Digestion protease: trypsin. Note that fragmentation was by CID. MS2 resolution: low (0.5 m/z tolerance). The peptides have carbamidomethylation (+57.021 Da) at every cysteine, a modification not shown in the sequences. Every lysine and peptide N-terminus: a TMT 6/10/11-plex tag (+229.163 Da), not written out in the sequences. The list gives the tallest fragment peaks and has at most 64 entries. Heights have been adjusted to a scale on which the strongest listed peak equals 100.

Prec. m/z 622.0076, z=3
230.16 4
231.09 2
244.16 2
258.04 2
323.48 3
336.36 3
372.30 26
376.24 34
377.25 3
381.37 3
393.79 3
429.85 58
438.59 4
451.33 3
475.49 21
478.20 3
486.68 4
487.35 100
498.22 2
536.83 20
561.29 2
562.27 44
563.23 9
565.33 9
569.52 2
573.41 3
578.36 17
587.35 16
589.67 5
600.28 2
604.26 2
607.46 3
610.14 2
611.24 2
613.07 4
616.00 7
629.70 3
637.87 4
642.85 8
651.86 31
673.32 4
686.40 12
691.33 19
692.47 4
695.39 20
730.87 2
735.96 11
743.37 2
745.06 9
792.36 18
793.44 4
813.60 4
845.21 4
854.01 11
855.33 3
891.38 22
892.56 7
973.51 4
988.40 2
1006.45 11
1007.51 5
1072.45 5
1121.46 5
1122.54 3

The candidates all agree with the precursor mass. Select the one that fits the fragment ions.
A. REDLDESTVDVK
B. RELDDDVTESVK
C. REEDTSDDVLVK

B, sequence RELDDDVTESVK. Matched b and y ions per candidate: 12 for A, 21 for B and 7 for C.

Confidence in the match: secure
Annotation: 258.04 = b2++; 372.30 = b4++; 376.24 = y1+; 377.25 = y1+ isotope; 429.85 = b5++; 487.35 = b6++; 498.22 = b2-NH3+; 536.83 = b7++; 562.27 = y3+; 563.23 = y3+ isotope; 578.36 = b8-H2O++; 587.35 = b8++; 600.28 = a3+; 611.24 = b3-NH3+; 642.85 = b9-H2O++; 651.86 = b9++; 673.32 = y4-H2O+; 686.40 = b10-H2O++; 691.33 = y4+; 692.47 = y4+ isotope; 695.39 = b10++; 735.96 = b11-H2O++; 743.37 = b4+; 745.06 = b11++; 792.36 = y5+; 793.44 = y5+ isotope; 891.38 = y6+; 892.56 = y6+ isotope; 973.51 = b6+; 1006.45 = y7+; 1007.51 = y7+ isotope; 1072.45 = b7+; 1121.46 = y8+; 1122.54 = y8+ isotope